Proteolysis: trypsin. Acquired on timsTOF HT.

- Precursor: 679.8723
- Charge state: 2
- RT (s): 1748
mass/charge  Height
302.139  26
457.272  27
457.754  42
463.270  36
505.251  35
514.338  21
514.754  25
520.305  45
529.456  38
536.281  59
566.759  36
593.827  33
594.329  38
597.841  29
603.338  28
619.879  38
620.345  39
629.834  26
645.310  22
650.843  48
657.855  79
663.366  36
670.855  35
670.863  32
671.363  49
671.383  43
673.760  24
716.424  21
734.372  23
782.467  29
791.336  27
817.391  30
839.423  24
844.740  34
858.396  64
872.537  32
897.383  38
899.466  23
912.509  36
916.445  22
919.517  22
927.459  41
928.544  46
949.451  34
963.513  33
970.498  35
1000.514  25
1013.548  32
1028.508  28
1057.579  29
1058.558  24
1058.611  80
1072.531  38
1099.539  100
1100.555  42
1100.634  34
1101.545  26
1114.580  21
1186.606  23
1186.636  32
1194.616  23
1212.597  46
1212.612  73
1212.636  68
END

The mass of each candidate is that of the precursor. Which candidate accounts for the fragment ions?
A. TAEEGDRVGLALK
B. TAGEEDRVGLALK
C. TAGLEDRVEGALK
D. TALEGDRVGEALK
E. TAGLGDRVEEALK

A

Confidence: confident
Labelled peaks:
b11+: 1099.54
b12+: 1212.61
b8+: 858.40
precursor-NH3++: 671.36
y9+: 928.54
y10-H2O++: 520.31
y12-H2O++: 620.35
y11++ M+1: 594.33
y11++: 593.83
y11+: 1186.64
precursor-H2O++: 670.86
y10+: 1057.58
b10+: 1028.51
b3+: 302.14
b10++: 514.75
b12-H2O+: 1194.62